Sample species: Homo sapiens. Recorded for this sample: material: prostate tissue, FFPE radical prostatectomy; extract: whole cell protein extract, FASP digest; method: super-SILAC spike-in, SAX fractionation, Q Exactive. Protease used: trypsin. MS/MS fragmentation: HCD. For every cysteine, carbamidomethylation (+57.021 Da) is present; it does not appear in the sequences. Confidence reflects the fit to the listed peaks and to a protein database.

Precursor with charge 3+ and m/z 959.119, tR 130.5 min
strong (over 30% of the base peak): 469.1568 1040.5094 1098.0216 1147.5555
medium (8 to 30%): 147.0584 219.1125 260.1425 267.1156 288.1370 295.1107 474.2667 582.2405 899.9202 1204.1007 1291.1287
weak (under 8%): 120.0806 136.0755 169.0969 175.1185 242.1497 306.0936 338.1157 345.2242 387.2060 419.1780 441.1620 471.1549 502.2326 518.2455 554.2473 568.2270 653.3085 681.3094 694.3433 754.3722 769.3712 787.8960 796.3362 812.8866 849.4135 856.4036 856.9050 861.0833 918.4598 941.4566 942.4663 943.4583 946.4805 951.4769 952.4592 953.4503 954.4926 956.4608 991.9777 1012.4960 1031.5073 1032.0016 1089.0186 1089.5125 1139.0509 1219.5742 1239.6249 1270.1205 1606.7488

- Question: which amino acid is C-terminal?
  The residue is arginine (R).

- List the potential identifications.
    (carb)-YMMIVDPAISSSGPAGSYRPYDEGLR (very high, 99%)

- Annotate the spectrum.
  175.12,y(1)+ +R
345.22,y(3)+ +GL
474.27,y(4)+ +E
849.41,y(7)+ +PYD
769.37,y(14)++
812.89,y(15)++ +S
856.40,y(16)++ +S
899.92,y(17)++ +S
956.46,y(18)++ +I
991.98,y(19)++ +A
1040.51,y(20)++ +P
1098.02,y(21)++ +D
1147.56,y(22)++ +V
1204.10,y(23)++ +I
338.12,b(2)+ +(carb)-YM
469.16,b(3)+ +M
582.24,b(4)+ +I
681.31,b(5)+ +V
796.34,b(6)+ +D
1606.75,y(15)-H2O+
1031.51,y(20)-H2O++
1032.00,y(20)-NH3++
1089.02,y(21)-H2O++
1089.51,y(21)-NH3++
1139.05,y(22)-NH3++
441.16,a(3)+
554.25,a(4)+
169.10,internal PA
136.08,imm Y
856.91,y(16)++ isotope

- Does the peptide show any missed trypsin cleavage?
  No missed sites.

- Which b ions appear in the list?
  b2, b3, b4, b5 and b6.

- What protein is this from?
  Lysosomal alpha-glucosidase (GAA, P10253), residues 438 to 463.